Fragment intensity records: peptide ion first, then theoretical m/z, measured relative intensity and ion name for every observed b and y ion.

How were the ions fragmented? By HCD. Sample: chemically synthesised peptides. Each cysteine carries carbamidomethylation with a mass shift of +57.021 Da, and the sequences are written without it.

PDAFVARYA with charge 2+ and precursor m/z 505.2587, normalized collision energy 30
213.087  76% = b2;
253.118  3% = y2;
284.124  59% = b3;
379.203  8% = b7^2;
409.219  7% = y3;
431.193  20% = b4;
460.735  6% = b8^2;
480.257  49% = y4;
530.261  4% = b5;
579.325  68% = y5;
726.393  60% = y6;
757.399  2% = b7;
797.430  92% = y7;
912.457  100% = y8

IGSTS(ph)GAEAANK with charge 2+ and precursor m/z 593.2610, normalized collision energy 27
147.113  31% = y1;
171.113  77% = b2;
258.145  51% = b3;
261.156  59% = y2;
332.193  46% = y3;
359.193  13% = b4;
403.230  68% = y4;
464.692  27% = y9^2;
508.208  68% = y10^2;
532.273  58% = y5;
536.719  50% = y11^2;
603.310  24% = y6;
654.249  4% = b7;
660.331  82% = y7;
783.292  13% = b8;
827.329  67% = y8;
854.329  10% = b9;
925.366  13% = b10;
928.377  25% = y9;
1015.409  35% = y10;
1039.409  7% = b11;
1072.431  100% = y11

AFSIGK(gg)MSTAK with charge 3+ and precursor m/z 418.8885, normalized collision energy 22
147.113  10% = y1;
218.150  4% = y2;
219.113  35% = b2;
306.145  10% = b3;
319.198  4% = y3;
390.208  15% = y6^2;
406.230  20% = y4;
418.718  92% = y7^2;
419.229  53% = b4;
475.260  24% = y8^2;
476.250  4% = b5;
518.776  100% = y9^2;
537.270  29% = y5;
592.311  25% = y10^2;
779.408  9% = y6;
836.429  70% = y7;
949.514  4% = y8

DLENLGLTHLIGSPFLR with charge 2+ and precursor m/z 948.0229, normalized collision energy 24
175.119  23% = y1;
229.118  12% = b2;
288.203  3% = y2;
358.161  11% = b3;
472.204  26% = b4;
532.324  43% = y4;
585.288  30% = b5;
619.356  19% = y5;
627.372  3% = y11^2;
642.309  15% = b6;
655.883  22% = y12^2;
676.378  100% = y6;
712.425  20% = y13^2;
755.393  17% = b7;
769.446  59% = y14^2;
789.462  61% = y7;
833.967  42% = y15^2;
856.441  15% = b8;
890.509  57% = y16^2;
902.546  41% = y8;
993.500  24% = b9;
1039.605  72% = y9;
1106.584  50% = b10;
1140.652  78% = y10;
1219.668  73% = b11;
1253.736  20% = y11;
1276.690  14% = b12;
1310.758  75% = y12;
1363.722  24% = b13;
1423.842  10% = y13;
1537.885  4% = y14;
1720.927  15% = b16